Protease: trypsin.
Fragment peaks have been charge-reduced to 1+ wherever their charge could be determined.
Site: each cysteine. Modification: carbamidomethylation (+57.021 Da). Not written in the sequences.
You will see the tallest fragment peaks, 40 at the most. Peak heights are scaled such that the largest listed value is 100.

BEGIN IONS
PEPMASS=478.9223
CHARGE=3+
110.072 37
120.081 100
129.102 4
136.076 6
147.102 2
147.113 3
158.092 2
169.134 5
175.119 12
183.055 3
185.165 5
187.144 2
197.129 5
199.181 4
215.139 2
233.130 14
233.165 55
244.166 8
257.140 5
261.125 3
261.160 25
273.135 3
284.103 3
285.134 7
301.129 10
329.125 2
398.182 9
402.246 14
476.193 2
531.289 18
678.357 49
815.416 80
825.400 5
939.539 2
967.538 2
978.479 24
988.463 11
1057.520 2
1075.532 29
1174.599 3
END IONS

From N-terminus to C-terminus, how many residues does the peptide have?
Number of residues: 12.

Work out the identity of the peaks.
110.072 = imm. H, 120.081 = imm. F, 136.076 = imm. Y, 158.092 = y1-NH3, 169.134 = int(VP-CO), 175.119 = y1, 197.129 = int(VP), 233.130 = int(PY-CO), 233.165 = a2, 257.140 = y5-H2O^2, 261.125 = int(PY), 261.160 = b2, 273.135 = int(YH-CO), 285.134 = int(HF), 301.129 = int(YH), 398.182 = int(PYH), 402.246 = y4, 531.289 = y5, 678.357 = y6, 815.416 = y7, 978.479 = y8, 1057.520 = y9-H2O, 1075.532 = y9, 1174.599 = y10

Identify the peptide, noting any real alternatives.
FLVPYHFEGAVR (very high)

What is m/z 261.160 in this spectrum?
The signal at m/z 261.160 is annotated b2: the first 2 residues (FL), charge 1+.

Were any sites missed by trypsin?
Count: 0.

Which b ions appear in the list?
b2.